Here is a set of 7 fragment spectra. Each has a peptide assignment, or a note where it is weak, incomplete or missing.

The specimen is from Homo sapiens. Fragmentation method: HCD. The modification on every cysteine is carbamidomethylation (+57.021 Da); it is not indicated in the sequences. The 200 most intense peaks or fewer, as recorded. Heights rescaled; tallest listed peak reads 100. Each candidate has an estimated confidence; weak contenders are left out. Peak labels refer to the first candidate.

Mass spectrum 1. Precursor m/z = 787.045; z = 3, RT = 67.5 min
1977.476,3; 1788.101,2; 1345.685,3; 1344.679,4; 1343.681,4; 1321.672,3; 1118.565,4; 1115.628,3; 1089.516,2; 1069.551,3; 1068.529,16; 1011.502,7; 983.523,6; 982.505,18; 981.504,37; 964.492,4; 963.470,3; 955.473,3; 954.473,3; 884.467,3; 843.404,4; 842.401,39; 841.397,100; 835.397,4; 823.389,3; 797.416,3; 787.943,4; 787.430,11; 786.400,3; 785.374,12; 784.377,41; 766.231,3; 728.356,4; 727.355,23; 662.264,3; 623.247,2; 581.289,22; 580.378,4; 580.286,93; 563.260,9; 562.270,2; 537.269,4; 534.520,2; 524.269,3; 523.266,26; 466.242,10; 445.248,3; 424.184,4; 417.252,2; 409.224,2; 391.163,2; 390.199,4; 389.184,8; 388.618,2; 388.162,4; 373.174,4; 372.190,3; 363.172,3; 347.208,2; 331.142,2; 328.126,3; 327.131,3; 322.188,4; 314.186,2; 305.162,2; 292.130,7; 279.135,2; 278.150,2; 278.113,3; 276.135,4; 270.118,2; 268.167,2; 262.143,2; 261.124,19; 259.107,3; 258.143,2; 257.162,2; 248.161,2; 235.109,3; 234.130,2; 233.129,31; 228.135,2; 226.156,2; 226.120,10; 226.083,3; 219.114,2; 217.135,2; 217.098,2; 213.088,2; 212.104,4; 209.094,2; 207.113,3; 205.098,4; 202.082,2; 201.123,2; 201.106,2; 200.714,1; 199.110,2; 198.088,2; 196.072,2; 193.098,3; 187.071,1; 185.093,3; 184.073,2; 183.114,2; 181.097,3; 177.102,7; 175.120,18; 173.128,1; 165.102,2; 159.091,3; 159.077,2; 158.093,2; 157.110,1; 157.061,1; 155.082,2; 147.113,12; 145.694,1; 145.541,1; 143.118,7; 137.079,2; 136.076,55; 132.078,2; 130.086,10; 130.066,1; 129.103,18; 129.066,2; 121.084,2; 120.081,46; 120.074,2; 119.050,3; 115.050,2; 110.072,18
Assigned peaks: 136.076 imm(Y), 120.081 imm(F), 981.504 y8, 233.129 a2, 261.124 b2, 110.072 imm(H), 129.103 y1-H2O, 982.505 y8 M+1, 147.113 y1, 130.086 y1-NH3, 389.184 internal-PYQ, 1343.681 y11, 1118.565 y9, 1344.679 y11 M+1, 373.174 y3-NH3, 537.269 y4, 390.199 y3, 424.184 b3, 964.492 y8-NH3, 372.190 y3-H2O, 884.467 y7, 445.248 internal-PSFL, 1345.685 y11 M+2, 797.416 y6, 262.143 y2, 391.163 internal-FQD, 1089.516 y18-NH3²⁺, 137.079 imm(Y) M+1, 121.084 imm(F) M+1, 234.130 a2 M+1
Top candidate: YPYQSFQTPQHPSFLFQDK with an M+1 precursor
P(correct): 0.85
Monoisotopic mass: 2357.1117 Da | Bonds covered: 11 of 18

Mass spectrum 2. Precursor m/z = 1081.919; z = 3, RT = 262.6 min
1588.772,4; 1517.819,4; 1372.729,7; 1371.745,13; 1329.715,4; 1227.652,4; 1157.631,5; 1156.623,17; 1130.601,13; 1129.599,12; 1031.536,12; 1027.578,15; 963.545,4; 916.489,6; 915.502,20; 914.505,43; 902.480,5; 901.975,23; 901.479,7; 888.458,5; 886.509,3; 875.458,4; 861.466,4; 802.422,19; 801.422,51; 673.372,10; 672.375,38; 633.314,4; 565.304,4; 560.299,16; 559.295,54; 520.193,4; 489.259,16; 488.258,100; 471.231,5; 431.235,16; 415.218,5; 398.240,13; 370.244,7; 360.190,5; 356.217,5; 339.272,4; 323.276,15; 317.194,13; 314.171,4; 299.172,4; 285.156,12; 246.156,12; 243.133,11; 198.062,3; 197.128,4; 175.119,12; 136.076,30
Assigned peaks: 488.258 y5, 559.295 y6, 801.422 y8, 914.505 y9, 672.375 y7, 136.076 imm(Y), 901.975 b17²⁺, 915.502 y9 M+1, 802.422 y8 M+1, 1156.623 b11, 489.259 y5 M+1, 560.299 y6 M+1, 431.235 y4, 1027.578 y10, 1371.745 y27-NH3²⁺, 317.194 y3, 285.156 internal-VGAG, 246.156 y2, 175.119 y1, 243.133 internal-LE, 415.218 internal-LTAE, 471.231 y5-NH3, 1157.631 b11 M+1, 356.217 internal-EIL, 360.190 internal-PVY, 902.480 b17²⁺ M+1, 197.128 internal-PV, 1227.652 b12, 314.171 internal-AEI
Top candidate: (+43.01)-ERVGAGAPVYLAAVLEYLTAEILELAGNAAR
P(correct): 0.90
Monoisotopic mass: 3242.7299 Da | Bonds covered: 13 of 30

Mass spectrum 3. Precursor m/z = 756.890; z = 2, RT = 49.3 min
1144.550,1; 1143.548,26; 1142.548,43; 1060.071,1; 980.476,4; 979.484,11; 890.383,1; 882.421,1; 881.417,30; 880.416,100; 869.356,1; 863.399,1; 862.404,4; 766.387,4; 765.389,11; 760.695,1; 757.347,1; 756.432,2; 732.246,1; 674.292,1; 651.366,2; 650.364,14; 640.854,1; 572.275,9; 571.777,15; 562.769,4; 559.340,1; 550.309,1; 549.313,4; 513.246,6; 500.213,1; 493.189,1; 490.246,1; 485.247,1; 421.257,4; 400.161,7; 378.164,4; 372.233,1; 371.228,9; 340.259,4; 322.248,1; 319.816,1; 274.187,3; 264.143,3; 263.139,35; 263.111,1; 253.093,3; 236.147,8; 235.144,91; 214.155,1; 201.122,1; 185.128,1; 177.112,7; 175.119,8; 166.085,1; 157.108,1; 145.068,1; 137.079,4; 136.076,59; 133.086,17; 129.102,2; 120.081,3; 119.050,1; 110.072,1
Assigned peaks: 880.416 y7, 235.144 internal-YV-CO, 136.076 imm(Y), 1142.548 y9, 263.139 internal-YV, 881.417 y7 M+1, 1143.548 y9 M+1, 571.777 y9²⁺, 650.364 y5, 979.484 y8, 765.389 y6, 572.275 y9²⁺ M+1, 371.228 b4, 236.147 internal-YV-CO M+1, 175.119 y1, 549.313 y4, 421.257 y3, 562.769 y9-H2O²⁺, 378.164 internal-YVD, 766.387 y6 M+1, 137.079 imm(Y) M+1, 862.404 y7-H2O, 120.081 imm(F), 264.143 internal-YV M+1, 274.187 y2, 651.366 y5 M+1, 490.246 y8²⁺, 493.189 internal-YVDD, 882.421 y7 M+2, 372.233 b4 M+1, 1144.550 y9 M+2, 157.108 y1-H2O, 201.122 internal-TV
Top candidate: ITVGYVDDTQFVR
P(correct): 0.95
Monoisotopic mass: 1511.7620 Da | Bonds covered: 9 of 12

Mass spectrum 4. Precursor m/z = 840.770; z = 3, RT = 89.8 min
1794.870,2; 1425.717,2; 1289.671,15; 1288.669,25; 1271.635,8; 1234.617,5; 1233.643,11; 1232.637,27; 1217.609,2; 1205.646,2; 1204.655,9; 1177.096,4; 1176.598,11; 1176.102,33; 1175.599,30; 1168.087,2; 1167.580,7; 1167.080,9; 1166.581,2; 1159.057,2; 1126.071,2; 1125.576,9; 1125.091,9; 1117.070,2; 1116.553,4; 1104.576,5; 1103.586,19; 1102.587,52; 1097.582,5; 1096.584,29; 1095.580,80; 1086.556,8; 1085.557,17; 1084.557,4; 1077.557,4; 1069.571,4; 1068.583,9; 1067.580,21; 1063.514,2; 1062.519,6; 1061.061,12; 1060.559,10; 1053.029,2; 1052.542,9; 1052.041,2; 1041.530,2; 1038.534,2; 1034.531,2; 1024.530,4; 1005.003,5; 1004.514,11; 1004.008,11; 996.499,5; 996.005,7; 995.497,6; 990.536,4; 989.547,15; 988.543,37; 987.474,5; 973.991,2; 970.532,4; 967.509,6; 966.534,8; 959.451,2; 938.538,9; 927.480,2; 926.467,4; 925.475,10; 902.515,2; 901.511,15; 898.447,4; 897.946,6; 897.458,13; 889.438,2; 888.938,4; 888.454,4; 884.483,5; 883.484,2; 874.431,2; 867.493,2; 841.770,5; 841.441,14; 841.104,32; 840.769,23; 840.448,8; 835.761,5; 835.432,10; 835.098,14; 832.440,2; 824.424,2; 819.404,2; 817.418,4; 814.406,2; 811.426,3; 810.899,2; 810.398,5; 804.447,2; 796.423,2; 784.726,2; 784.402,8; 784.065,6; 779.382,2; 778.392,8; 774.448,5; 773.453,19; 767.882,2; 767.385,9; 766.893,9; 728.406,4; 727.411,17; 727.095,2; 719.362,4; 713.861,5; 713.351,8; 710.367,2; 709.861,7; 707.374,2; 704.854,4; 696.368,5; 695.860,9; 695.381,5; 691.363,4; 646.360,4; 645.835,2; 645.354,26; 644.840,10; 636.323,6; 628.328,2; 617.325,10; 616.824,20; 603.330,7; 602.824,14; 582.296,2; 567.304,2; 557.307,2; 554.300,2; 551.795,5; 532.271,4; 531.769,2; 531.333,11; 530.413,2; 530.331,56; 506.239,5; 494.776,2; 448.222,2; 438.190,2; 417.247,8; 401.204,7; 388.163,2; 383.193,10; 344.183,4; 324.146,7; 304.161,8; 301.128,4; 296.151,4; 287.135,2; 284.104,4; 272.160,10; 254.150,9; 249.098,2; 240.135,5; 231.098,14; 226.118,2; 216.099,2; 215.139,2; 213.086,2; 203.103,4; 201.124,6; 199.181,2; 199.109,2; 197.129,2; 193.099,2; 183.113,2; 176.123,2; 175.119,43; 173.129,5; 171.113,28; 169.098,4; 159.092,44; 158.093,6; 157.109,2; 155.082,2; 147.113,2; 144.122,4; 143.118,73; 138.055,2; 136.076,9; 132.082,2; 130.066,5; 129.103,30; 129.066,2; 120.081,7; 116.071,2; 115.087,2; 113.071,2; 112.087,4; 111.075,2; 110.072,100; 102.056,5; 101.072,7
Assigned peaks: 110.072 imm(H), 1095.580 b11, 143.118 a2, 530.331 y4, 1102.587 y9, 159.092 imm(W), 175.119 y1, 988.543 y8, 1176.102 y20²⁺ M+1, 841.104 p³⁺ M+1, 1175.599 y20²⁺, 1096.584 b11 M+1, 171.113 b2, 1232.637 b12, 645.354 y5, 1288.669 y10, 840.769 p³⁺, 1067.580 a11, 616.824 b12²⁺, 773.453 y6, 1103.586 y9 M+1, 727.411 b7, 1085.557 y9-NH3, 1289.671 y10 M+1, 901.511 y7, 989.547 y8 M+1, 841.441 p³⁺ M+2, 835.098 p-NH3³⁺, 231.098 internal-TE, 897.458 y15²⁺, 1061.061 y18²⁺ M+1, 1004.008 y17²⁺, 531.333 y4 M+1, 1233.643 b12 M+1, 1176.598 y20²⁺ M+2, 1004.514 y17²⁺ M+1, 644.840 y10²⁺, 272.160 b3, 1060.559 y18²⁺, 835.432 p-NH3³⁺ M+1, 383.193 b4-H2O, 617.325 b12²⁺ M+1, 1167.080 y20-NH3²⁺, 766.893 b14²⁺, 1068.583 a11 M+1, 938.538 a10, 1052.542 b19²⁺, 254.150 b3-H2O, 1125.091 y19²⁺, 966.534 b10, 784.402 y20³⁺ M+1, 1271.635 y10-NH3, 417.247 y3, 304.161 y2, 1086.556 y9-NH3 M+1, 1167.580 y20-NH3²⁺ M+1, 996.005 y17-NH3²⁺ M+1, 709.861 b13²⁺, 101.072 imm(Q), 401.204 b4, 324.146 internal-HW, 158.093 y1-NH3, 995.497 y17-NH3²⁺, 784.065 y20³⁺, 636.323 y10-NH3²⁺, 201.124 internal-VT, 173.129 internal-VT-CO, 240.135 internal-PAA, 884.483 y7-NH3, 841.770 p³⁺ M+3, 996.499 y17-NH3²⁺ M+2, 835.761 p-NH3³⁺ M+2, 102.056 imm(E), 987.474 b18-NH3²⁺, 506.239 internal-PAAEH, 810.398 b15²⁺, 551.795 y9²⁺, 1097.582 b11 M+2, 646.360 y5 M+1, 112.087 imm(R-NH3), 296.151 internal-HW-CO, 344.183 internal-TEL, 1116.553 y19-NH3²⁺, 1177.096 y20²⁺ M+3, 144.122 a2 M+1, 888.938 y15-NH3²⁺, 1077.557 b11-H2O, 301.128 internal-WN, 970.532 y8-H2O, 203.103 internal-TE-CO, 888.454 y15-H2O²⁺, 169.098 internal-PA, 704.854 y11-NH3²⁺, 1052.041 y18-NH3²⁺, 628.328 y5-NH3, 183.113 internal-VT-H2O, 494.776 y8²⁺, 810.899 b15²⁺ M+1, 1425.717 y11, 710.367 b13²⁺ M+1, 216.099 internal-SQ, 176.123 y1 M+1, 157.109 y1-H2O, 287.135 y2-NH3, 874.431 b16²⁺, 213.086 internal-TE-H2O, 1168.087 y20-NH3²⁺ M+2, 1166.581 y20-H2O²⁺, 438.190 internal-HWN, 388.163 internal-WNS, 111.075 imm(H) M+1, 889.438 y15-NH3²⁺ M+1, 902.515 y7 M+1
Top candidate: AVTELGRPAAEHWNSQKDLLER
P(correct): 0.99
Monoisotopic mass: 2519.2881 Da | Bonds covered: 17 of 21

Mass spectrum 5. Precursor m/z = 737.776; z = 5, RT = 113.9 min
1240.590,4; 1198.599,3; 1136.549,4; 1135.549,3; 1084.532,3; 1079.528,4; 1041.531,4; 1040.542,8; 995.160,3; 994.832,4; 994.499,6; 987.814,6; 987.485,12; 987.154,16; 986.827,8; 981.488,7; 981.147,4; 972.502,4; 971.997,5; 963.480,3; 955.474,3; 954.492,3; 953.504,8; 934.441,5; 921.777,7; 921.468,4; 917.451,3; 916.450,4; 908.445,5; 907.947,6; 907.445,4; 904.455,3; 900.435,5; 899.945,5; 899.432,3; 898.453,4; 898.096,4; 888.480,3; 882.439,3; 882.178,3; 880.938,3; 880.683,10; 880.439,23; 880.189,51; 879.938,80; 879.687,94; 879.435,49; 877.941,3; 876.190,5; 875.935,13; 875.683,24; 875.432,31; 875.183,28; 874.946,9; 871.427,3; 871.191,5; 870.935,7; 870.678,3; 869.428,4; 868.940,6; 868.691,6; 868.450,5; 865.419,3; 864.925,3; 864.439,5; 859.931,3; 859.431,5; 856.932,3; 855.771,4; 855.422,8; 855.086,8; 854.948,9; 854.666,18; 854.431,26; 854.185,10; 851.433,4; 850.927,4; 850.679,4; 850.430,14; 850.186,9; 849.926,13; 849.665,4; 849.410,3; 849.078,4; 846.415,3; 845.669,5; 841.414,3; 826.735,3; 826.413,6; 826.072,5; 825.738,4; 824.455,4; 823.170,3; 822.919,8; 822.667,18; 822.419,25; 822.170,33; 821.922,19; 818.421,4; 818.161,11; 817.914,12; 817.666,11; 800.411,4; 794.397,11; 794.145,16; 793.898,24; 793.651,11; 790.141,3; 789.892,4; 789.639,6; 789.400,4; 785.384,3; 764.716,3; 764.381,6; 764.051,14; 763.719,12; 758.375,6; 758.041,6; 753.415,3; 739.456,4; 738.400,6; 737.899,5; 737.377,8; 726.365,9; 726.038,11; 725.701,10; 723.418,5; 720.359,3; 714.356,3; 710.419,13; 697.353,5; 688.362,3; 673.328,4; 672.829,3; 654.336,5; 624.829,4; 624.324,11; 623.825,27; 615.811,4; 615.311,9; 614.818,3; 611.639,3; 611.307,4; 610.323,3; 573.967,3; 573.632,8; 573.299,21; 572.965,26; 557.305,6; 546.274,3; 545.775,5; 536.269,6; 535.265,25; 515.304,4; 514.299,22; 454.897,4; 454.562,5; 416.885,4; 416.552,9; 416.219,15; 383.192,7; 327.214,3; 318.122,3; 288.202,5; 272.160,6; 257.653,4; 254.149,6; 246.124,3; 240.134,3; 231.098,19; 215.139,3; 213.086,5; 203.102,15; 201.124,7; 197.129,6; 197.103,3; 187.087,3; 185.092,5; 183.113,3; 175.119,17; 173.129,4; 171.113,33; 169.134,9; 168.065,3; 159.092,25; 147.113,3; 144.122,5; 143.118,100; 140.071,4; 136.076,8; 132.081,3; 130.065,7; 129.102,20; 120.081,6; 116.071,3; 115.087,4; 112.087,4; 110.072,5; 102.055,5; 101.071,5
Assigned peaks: 143.118 a2, 171.113 b2, 623.825 y10²⁺, 854.431 b16-H2O²⁺, 572.965 y14³⁺, 159.092 imm(W), 535.265 y4, 573.299 y14³⁺ M+1, 175.119 y1, 987.154 y25³⁺ M+1, 416.219 y10³⁺, 764.051 y19³⁺ M+1, 987.485 y25³⁺ M+2, 763.719 y19³⁺, 624.324 y10²⁺ M+1, 726.038 y18³⁺ M+1, 725.701 y18³⁺, 416.552 y10³⁺ M+1, 615.311 y10-NH3²⁺, 573.632 y14³⁺ M+2, 986.827 y25³⁺, 383.192 b4-H2O, 764.381 y19³⁺ M+2, 826.413 y20³⁺ M+2, 987.814 y25³⁺ M+3, 272.160 b3, 254.149 b3-H2O, 907.947 y15-NH3²⁺, 536.269 y4 M+1, 545.775 y9²⁺, 454.562 y11³⁺, 144.122 a2 M+1, 826.072 y20³⁺ M+1, 971.997 y16-NH3²⁺, 101.071 imm(Q), 908.445 y15-NH3²⁺ M+1, 102.055 imm(E), 934.441 y8, 615.811 y10-NH3²⁺ M+1, 112.087 imm(R-NH3), 624.829 y10²⁺ M+2, 454.897 y11³⁺ M+1, 1041.531 b19²⁺, 916.450 y15²⁺, 611.307 y15³⁺, 673.328 y11-NH3²⁺ M+1, 416.885 y10³⁺ M+2, 972.502 y16-NH3²⁺ M+1, 1136.549 y19-NH3²⁺, 1079.528 y18-NH3²⁺, 907.445 y15-H2O²⁺, 825.738 y20³⁺, 824.455 b8, 764.716 y19³⁺ M+3, 614.818 y10-H2O²⁺, 611.639 y15³⁺ M+1, 327.214 internal-LGR, 672.829 y11-NH3²⁺, 318.122 y2-NH3, 573.967 y14³⁺ M+3, 546.274 y9²⁺ M+1
Top candidate: AVTELGRPVAESWNSQKDILEDRRGQVDTVCR
P(correct): 0.90
Monoisotopic mass: 3683.8438 Da | Bonds covered: 16 of 31

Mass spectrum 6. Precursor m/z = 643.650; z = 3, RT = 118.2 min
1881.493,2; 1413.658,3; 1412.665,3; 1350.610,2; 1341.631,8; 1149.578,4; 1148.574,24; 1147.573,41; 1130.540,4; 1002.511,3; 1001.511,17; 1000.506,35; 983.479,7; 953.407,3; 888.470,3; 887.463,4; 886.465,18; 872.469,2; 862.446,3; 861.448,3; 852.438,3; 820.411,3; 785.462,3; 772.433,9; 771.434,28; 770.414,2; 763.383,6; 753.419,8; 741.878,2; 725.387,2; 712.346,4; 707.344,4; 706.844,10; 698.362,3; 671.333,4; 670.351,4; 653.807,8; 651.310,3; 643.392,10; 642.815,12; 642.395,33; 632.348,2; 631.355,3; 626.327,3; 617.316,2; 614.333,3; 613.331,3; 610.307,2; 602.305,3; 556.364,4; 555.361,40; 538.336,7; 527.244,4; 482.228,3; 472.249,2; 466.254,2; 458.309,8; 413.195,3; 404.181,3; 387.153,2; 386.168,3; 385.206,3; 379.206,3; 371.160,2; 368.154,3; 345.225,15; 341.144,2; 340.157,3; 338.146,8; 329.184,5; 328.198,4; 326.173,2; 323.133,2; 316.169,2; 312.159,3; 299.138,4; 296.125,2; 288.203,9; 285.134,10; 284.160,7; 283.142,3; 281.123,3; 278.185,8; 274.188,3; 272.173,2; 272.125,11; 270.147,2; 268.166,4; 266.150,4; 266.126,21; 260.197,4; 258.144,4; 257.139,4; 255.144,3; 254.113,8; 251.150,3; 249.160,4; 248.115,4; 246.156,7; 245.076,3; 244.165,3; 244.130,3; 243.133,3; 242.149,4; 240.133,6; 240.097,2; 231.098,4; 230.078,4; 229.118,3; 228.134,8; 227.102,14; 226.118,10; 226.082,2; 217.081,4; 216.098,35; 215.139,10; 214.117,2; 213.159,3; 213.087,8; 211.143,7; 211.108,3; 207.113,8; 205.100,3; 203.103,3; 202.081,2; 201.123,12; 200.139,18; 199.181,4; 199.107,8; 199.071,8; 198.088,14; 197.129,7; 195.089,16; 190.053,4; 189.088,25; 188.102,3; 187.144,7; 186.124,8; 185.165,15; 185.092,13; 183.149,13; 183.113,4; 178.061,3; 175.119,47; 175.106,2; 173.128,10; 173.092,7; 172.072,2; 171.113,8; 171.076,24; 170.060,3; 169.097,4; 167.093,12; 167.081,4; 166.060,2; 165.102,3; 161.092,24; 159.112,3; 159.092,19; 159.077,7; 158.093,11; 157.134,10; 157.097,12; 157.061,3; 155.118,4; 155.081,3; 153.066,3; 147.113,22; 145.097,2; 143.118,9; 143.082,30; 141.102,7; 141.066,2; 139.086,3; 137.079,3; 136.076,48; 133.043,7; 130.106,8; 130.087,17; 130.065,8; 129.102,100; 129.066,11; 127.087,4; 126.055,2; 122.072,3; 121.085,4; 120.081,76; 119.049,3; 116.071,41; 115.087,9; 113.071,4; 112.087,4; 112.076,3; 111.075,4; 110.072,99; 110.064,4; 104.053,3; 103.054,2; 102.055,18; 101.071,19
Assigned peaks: 110.072 imm(H), 120.081 imm(F), 175.119 y1, 1147.573 y10, 555.361 y5, 1000.506 y9, 216.098 internal-TN, 771.434 y7, 189.088 b2, 171.076 b2-H2O, 161.092 a2, 1148.574 y10 M+1, 266.126 internal-AGH, 101.071 internal-AG-CO, 886.465 y8, 200.139 internal-NI-CO, 102.055 imm(E), 1001.511 y9 M+1, 195.089 internal-GH, 345.225 y3, 198.088 internal-TN-H2O, 183.149 internal-PL-CO, 185.092 internal-SP, 167.093 internal-GH-CO, 157.097 internal-SP-CO, 158.093 y1-NH3, 272.125 b3-H2O, 129.066 internal-AG, 285.134 internal-HF, 706.844 y13²⁺, 772.433 y7 M+1, 143.118 internal-LG-CO, 288.203 y2, 199.071 internal-ES-H2O, 458.309 y4, 171.113 internal-LG, 278.185 y5²⁺, 228.134 internal-NI, 753.419 y7-H2O, 211.143 internal-PL, 983.479 y9-NH3, 538.336 y5-NH3, 763.383 y14²⁺, 329.184 internal-TNI, 1130.540 y10-NH3, 268.166 internal-PLG, 167.081 internal-SP-H2O, 111.075 imm(H) M+1, 556.364 y5 M+1, 121.085 imm(F) M+1, 112.087 imm(R-NH3), 217.081 internal-ES, 887.463 y8 M+1, 257.139 internal-HF-CO, 328.198 y3-NH3, 230.078 internal-ND, 707.344 y13²⁺ M+1, 242.149 internal-IAG, 1149.578 y10 M+2, 671.333 y12²⁺, 386.168 b4-H2O, 413.195 internal-AGHF, 1002.511 y9 M+2, 888.470 y8 M+2, 188.102 internal-TN-CO, 404.181 b4, 820.411 y15²⁺, 245.076 internal-DE, 203.103 internal-TT, 387.153 b4-NH3, 202.081 internal-ND-CO, 175.106 internal-TT-CO
Top candidate: STTNIAGHFNDESPLGLR
P(correct): 0.90
Monoisotopic mass: 1927.9388 Da | Bonds covered: 14 of 17

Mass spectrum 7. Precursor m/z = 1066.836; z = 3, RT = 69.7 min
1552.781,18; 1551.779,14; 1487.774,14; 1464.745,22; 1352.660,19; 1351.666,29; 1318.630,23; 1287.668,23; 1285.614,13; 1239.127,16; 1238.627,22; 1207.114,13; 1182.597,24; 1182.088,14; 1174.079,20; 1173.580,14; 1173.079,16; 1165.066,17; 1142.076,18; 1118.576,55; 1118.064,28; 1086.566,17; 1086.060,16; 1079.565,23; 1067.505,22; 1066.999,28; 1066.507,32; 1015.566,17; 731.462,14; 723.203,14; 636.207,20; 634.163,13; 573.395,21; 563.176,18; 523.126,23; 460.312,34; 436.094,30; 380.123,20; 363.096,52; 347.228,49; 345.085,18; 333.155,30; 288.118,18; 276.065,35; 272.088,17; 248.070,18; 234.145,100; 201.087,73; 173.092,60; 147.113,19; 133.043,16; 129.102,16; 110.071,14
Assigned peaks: 234.145 y2, 201.087 b2, 173.092 a2, 1118.576 y23²⁺ M+1, 363.096 internal-SCD, 347.228 y3, 276.065 internal-CD, 460.312 y4, 333.155 internal-QGF, 436.094 internal-CDC, 1351.666 y15, 1118.064 y23²⁺, 1182.597 y24²⁺ M+1, 523.126 internal-SCDC, 1079.565 y11, 1318.630 y26²⁺, 1238.627 y25²⁺, 1464.745 y16, 573.395 y5, 1174.079 y24-H2O²⁺ M+2, 147.113 y1, 1352.660 y15 M+1, 563.176 b5, 248.070 internal-SC, 1552.781 y17 M+1, 345.085 internal-SCD-H2O, 288.118 b3, 1015.566 y11-CH4SO, 1239.127 y25²⁺ M+1, 133.043 imm(C(cam)), 129.102 y1-H2O, 1173.079 y24-H2O²⁺, 1182.088 y24²⁺, 1551.779 y17, 731.462 y7, 723.203 b6, 1173.580 y24-H2O²⁺ M+1, 110.071 imm(H)
Top candidate: AESCDCLQGFQLTHSLGGGTGSGM(+15.99)GTLLLSK
P(correct): 0.50
Alternatives: AESCDCLQGFQLTHSLGGGTGSGM(+15.99)GTLLISK (0.50)
Mass alone cannot separate the I and L versions.